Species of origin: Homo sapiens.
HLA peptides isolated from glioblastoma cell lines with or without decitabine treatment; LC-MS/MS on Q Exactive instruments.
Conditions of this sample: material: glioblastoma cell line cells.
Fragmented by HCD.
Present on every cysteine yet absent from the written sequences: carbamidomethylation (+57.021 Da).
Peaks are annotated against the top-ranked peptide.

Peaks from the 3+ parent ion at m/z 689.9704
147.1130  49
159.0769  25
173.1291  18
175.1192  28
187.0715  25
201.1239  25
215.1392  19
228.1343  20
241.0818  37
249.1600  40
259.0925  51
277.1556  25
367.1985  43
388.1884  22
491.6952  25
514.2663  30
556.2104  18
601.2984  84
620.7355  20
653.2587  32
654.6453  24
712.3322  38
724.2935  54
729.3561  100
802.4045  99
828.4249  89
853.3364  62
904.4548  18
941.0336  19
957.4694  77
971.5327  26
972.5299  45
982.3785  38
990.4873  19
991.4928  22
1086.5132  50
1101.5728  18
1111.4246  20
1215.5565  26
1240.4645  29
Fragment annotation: 147.1130 [y1 +K], 367.1985 [y3 +GY], 514.2663 [y4 +F], 601.2984 [y5 +S], 729.3561 [y6 +Q], 828.4249 [y7 +V], 957.4694 [y8 +E], 1086.5132 [y9 +E], 1215.5565 [y10 +E], 653.2587 [b5], 724.2935 [b6 +A], 853.3364 [b7 +E], 982.3785 [b8 +E], 491.6952 [b8++], 1111.4246 [b9 +E], 556.2104 [b9++], 1240.4645 [b10 +E], 620.7355 [b10++], 712.3322 [y6-NH3], 228.1343 [int. VQ], 241.0818 [int. EE-H2O], 259.0925 [int. EE]
Peptide call: M(+15.99)KDDFAEEEEVQSFGYK
Estimated confidence: 0.99
Mods: oxidation on M1; Formula: C90H130N20O34S; Theoretical neutral mass: 2066.8779 Da; Mass error: +5.5 ppm; Cleavages seen: 11 of 16